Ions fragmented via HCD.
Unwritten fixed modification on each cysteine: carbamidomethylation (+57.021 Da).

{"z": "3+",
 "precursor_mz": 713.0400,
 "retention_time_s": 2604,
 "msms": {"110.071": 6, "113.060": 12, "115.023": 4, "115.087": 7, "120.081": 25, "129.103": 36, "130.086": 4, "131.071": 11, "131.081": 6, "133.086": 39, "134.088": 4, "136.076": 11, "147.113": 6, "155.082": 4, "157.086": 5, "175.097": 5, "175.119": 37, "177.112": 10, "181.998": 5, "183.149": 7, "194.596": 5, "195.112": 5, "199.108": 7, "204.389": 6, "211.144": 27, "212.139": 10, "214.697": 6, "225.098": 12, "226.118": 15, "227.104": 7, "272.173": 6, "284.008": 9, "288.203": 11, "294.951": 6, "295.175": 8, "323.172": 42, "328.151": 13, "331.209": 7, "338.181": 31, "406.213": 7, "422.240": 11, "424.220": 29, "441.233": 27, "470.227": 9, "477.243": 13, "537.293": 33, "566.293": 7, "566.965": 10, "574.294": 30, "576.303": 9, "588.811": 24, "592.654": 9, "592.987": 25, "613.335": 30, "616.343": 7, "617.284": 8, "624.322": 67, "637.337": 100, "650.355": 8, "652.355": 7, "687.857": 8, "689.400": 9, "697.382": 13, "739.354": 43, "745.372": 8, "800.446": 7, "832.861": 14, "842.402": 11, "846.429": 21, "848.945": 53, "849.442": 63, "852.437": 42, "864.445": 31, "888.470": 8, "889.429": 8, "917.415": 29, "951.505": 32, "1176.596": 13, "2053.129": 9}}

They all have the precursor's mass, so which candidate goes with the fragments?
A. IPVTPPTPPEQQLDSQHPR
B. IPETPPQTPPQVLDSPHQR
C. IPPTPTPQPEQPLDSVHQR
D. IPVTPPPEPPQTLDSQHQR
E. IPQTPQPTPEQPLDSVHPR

B

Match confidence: almost certain, 99%
Ions assigned: 110.071 -> Imm-H, 175.119 -> y1, 183.149 -> a2, 195.112 -> int(PP), 199.108 -> int(TP), 211.144 -> b2, 226.118 -> int(PQ), 227.104 -> int(PE), 323.172 -> int(PPQ), 328.151 -> int(PET), 422.240 -> int(PPQV), 424.220 -> int(TPPQ), 441.233 -> b4, 537.293 -> y4, 588.811 -> y10^2, 624.322 -> y5, 637.337 -> y11^2, 650.355 -> int(PPQVLD), 687.857 -> y12^2, 739.354 -> y6, 846.429 -> b8-18, 848.945 -> y15^2, 849.442 -> y15^2 isotope, 852.437 -> y7, 864.445 -> b8, 951.505 -> y8, 1176.596 -> y10